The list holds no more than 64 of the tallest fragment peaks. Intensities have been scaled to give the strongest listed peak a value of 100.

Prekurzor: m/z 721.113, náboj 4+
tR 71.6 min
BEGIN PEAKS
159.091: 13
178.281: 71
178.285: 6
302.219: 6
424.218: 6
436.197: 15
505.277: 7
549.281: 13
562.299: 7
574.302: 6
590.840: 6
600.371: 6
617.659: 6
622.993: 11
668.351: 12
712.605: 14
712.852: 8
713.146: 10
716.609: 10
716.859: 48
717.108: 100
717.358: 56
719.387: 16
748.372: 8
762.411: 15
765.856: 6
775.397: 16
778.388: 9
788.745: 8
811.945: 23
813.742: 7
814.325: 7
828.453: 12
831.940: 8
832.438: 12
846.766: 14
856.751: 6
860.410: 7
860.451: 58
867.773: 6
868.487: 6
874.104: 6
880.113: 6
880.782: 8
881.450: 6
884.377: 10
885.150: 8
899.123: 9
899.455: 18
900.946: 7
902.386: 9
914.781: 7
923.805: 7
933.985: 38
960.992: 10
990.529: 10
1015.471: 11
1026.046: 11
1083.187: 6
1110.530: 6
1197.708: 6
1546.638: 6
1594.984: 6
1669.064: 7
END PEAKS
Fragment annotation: 436.197 y4; 549.281 y5 +I; 719.387 y7 +GI; 668.351 y12^2+; 775.397 y14^2+ +DV; 831.940 y15^2+ +I; 860.451 y16^2+ +G; 933.985 y17^2+ +F; 622.993 y17^3+; 990.529 y18^2+ +L; 1026.046 y19^2+ +A; 880.113 y24^3+; 899.123 y25^3+ +G; 902.386 b8; 1015.471 b9 +L; 1110.530 b20^2+; 778.388 b21^3+ +I; 828.453 y16-CH4SO^2+; 884.377 b8-H2O; 716.609 p-H2O^4+; 716.859 p-NH3^4+; 159.091 imm(W); 717.108 p-NH3^4+ M+1; 717.358 p-NH3^4+ M+2; 832.438 y15^2+ M+1; 899.455 y25^3+ M+1
Proposed peptide: WGTVEEEALFGIDVHHQTLGIIGM[Oxidation]GR
Est. probability: 0.99
Formula: C128H197N35O39S | Bond coverage: 13 of 25 | From protein: Probable 2-ketogluconate reductase (yvcT, O32264) | Location: 133-158 | Measured neutral mass: 2880.423 Da

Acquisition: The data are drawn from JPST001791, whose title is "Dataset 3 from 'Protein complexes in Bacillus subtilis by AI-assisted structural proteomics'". Sample source (organism): Bacillus subtilis subsp. subtilis str. 168. The proteins had been digested by trypsin. The data come from Orbitrap Fusion Lumos.